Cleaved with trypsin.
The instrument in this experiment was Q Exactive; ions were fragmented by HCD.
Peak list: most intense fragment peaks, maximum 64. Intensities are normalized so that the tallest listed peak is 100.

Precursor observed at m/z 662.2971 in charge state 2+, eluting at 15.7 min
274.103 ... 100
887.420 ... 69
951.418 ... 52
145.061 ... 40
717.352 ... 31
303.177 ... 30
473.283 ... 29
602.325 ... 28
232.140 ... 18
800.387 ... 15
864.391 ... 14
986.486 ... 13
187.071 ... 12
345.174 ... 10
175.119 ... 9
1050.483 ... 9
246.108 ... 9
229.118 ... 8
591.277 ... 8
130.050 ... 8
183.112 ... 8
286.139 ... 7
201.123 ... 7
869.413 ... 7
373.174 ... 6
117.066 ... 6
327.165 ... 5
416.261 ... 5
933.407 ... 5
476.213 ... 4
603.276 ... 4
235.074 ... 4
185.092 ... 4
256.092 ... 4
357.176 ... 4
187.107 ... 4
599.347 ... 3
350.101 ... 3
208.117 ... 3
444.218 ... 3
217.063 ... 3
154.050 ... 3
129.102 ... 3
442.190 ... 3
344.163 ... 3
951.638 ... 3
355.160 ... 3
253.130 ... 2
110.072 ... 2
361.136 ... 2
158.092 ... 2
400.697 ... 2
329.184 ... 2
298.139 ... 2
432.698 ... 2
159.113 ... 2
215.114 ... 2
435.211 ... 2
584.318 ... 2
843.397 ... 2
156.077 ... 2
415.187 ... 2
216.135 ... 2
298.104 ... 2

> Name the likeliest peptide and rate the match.
SGEVSM[Oxidation]DEGIAGR
Match probability: 0.99
Other possibilities: nothing close

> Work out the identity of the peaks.
- y1, 175.119
- y2, 232.140
- y3, 303.177
- y4, 416.261
- y5, 473.283
- y6, 602.325
- y7, 717.352
- y8, 864.391
- y8^2, 432.698
- y9, 951.418
- y9^2, 476.213
- y10, 1050.483
- b2, 145.061
- b3, 274.103
- b4, 373.174
- y1-17, 158.092
- y2-17, 215.114
- y6-18, 584.318
- y8-64, 800.387
- y8-64^2, 400.697
- y9-64, 887.420
- y9-18, 933.407
- y10-64, 986.486
- b3-18, 256.092
- b4-18, 355.160
- b5-18, 442.190
- a2, 117.066
- a3, 246.108
- a4, 345.174
- internal-VS-28, 159.113
- internal-GE, 187.071
- internal-VS, 187.107
- internal-EV-28, 201.123
- internal-SM[Oxidation]-18, 217.063
- internal-EV, 229.118
- internal-SM[Oxidation], 235.074
- internal-GEV, 286.139
- internal-SM[Oxidation]D, 350.101

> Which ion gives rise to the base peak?
The ion b3 gives the peak at m/z 274.103; it corresponds to the first 3 residues (SGE), charge 1+.

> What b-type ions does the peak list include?
b2, b3 and b4.